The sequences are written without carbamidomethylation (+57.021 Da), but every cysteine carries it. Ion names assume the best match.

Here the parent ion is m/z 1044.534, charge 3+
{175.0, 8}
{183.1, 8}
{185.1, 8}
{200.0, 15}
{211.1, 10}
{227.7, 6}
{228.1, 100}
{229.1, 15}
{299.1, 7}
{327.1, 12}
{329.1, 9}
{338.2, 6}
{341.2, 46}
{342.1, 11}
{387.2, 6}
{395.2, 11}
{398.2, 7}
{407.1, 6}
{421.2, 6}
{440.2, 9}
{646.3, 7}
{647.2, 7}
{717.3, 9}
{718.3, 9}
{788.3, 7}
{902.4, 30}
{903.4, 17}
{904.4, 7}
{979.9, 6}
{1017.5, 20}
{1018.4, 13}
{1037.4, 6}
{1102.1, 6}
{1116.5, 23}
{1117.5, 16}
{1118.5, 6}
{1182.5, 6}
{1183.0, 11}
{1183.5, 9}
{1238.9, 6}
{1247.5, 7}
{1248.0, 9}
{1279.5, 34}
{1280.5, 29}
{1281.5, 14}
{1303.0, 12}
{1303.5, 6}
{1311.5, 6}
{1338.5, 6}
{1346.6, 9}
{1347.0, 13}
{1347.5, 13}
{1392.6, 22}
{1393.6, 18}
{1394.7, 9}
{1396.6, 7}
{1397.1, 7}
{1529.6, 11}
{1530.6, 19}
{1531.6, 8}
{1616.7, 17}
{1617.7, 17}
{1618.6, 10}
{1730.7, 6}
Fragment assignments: 175.0 is y_1 | 387.2 is y_3 | 646.3 is y_5 | 717.3 is y_6 | 788.3 is y_7 | 902.4 is y_8 | 1017.5 is y_9 | 1116.5 is y_10 | 1279.5 is y_11 | 1392.6 is y_12 | 1529.6 is y_13 | 1616.7 is y_14 | 979.9 is y_17²⁺ | 1037.4 is y_18²⁺ | 1183.0 is y_20²⁺ | 1247.5 is y_21²⁺ | 1311.5 is y_22²⁺ | 1347.0 is y_23²⁺ | 1396.6 is y_24²⁺ | 228.1 is b_2 | 341.2 is b_3 | 440.2 is b_4 | 211.1 is b_2-NH3 | 200.0 is a_2 | 903.4 is y_8 13C | 1018.4 is y_9 13C | 1117.5 is y_10 13C | 1280.5 is y_11 13C | 1393.6 is y_12 13C | 1617.7 is y_14 13C
Rank 1: INLVAQEYQDVELSHLYVDNAAMQLVR, 99%
PTMs: none
Calculated mass: 3130.5757 Da
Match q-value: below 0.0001
Organism: Trichodesmium erythraeum
Measured neutral mass: 3130.580 Da

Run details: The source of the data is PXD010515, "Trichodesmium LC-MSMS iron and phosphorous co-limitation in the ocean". In terms of species, the sample is from Trichodesmium erythraeum IMS101. Experimental condition: strain: IMS101. Digestion was done with trypsin. The experiment used Orbitrap Fusion as its mass spectrometer. Low-resolution MS/MS; allow 0.5 m/z on fragment masses.